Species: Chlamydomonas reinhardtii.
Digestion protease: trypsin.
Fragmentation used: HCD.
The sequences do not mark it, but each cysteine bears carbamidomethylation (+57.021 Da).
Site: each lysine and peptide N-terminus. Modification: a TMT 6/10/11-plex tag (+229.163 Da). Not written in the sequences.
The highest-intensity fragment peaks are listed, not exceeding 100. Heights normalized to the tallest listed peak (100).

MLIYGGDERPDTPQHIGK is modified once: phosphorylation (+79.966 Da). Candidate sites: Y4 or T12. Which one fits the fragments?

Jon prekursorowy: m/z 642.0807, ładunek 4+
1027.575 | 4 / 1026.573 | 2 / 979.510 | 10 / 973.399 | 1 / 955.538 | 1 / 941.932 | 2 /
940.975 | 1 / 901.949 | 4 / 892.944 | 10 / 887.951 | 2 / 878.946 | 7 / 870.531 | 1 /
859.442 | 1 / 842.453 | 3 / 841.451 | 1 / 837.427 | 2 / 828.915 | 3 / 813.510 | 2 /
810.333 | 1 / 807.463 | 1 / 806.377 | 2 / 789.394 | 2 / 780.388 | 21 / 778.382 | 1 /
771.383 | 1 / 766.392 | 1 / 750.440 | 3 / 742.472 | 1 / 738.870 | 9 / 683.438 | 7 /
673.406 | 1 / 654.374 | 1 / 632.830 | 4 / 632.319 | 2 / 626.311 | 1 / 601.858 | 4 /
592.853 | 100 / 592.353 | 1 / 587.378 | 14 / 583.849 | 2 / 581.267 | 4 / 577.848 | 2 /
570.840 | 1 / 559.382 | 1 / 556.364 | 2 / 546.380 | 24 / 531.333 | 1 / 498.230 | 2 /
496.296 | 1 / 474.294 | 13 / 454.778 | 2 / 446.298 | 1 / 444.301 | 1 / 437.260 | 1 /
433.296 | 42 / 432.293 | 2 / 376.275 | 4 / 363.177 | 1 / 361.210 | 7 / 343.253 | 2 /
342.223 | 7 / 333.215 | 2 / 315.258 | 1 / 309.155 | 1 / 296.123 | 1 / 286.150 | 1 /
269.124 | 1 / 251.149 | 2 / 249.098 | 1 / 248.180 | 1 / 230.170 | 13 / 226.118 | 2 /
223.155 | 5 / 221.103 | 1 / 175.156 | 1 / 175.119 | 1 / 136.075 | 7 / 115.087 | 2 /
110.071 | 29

Putting the modification on T12 matches b9^2+ at 632.830, b11^2+ at 738.870 and b7 at 979.510; putting it on Y4 does not. The site is T12, and the peptide is written MLIYGGDERPDT(+79.97)PQHIGK.

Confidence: 99%
Matched peaks: 110.071 [Imm-H]; 136.075 [Imm-Y]; 223.155 [internal HI-CO]; 226.118 [internal PQ]; 230.170 [whole tag]; 251.149 [internal HI]; 286.150 [internal ER]; 333.215 [a1]; 342.223 [y4^2+]; 361.210 [b1]; 363.177 [internal PQH]; 376.275 [y1]; 433.296 [y2]; 446.298 [a2]; 454.778 [y6^2+]; 474.294 [b2]; 496.296 [y7-H3PO4^2+]; 498.230 [internal DERP]; 546.380 [y3]; 559.382 [a3]; 587.378 [b3]; 632.830 [b9^2+]; 683.438 [y4]; 738.870 [b11^2+]; 750.440 [b4]; 780.388 [b12-H3PO4^2+]; 807.463 [b5]; 828.915 [b13-H3PO4^2+]; 859.442 [y14-H3PO4^2+]; 892.944 [b14-H3PO4^2+]; 940.975 [y15-H3PO4^2+]; 941.932 [b14^2+]; 979.510 [b7]